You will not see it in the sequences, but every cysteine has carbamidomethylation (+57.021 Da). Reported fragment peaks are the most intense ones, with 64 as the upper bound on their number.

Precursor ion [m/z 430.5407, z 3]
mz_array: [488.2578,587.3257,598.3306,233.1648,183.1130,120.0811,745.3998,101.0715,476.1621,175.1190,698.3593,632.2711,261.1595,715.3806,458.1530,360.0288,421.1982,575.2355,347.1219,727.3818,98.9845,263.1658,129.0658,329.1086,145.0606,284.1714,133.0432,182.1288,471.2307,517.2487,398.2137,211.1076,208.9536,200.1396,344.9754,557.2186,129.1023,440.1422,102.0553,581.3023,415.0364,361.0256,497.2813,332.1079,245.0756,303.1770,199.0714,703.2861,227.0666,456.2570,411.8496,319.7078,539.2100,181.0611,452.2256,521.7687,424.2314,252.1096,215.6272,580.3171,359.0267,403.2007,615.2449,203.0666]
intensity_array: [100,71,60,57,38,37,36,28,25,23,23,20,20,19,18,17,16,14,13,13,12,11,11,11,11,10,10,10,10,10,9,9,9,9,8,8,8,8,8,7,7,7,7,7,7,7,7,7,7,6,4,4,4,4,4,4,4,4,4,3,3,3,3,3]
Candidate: SGSDEVQVGQQR
How sure: 0.99
Close rivals: n/a
Modified residues: none
Molecular formula: C50H84N18O22
Calculated mass: 1288.6008 Da
Precursor mass error: -0.4 ppm
Share of listed intensity explained: 42%
Bond coverage: 8 of 11
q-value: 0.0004
Source protein: Complement C3 (C3, P01024)
Residues: 1571-1582
Species: Homo sapiens
Labelled peaks: [(101.0715, "immonium Q"), (102.0553, "immonium E"), (145.0606, "b(2)"), (175.1190, "y(1)"), (303.1770, "y(2)"), (329.1086, "b(4)-18"), (332.1079, "SDE internal"), (347.1219, "b(4)"), (458.1530, "b(5)-18"), (471.2307, "y(4)-17"), (476.1621, "b(5)"), (488.2578, "y(4)"), (557.2186, "b(6)-18"), (575.2355, "b(6)"), (587.3257, "y(5)"), (698.3593, "y(6)-17"), (703.2861, "b(7)"), (715.3806, "y(6)")]

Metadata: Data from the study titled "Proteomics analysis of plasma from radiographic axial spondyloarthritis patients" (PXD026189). Sample from Homo sapiens. Sample details: material: depleted plasma; time: baseline; treatment: none (pre-treatment); clinical group: axial spondyloarthritis, non-responder. Protease: trypsin. Instrument used: Q Exactive HF.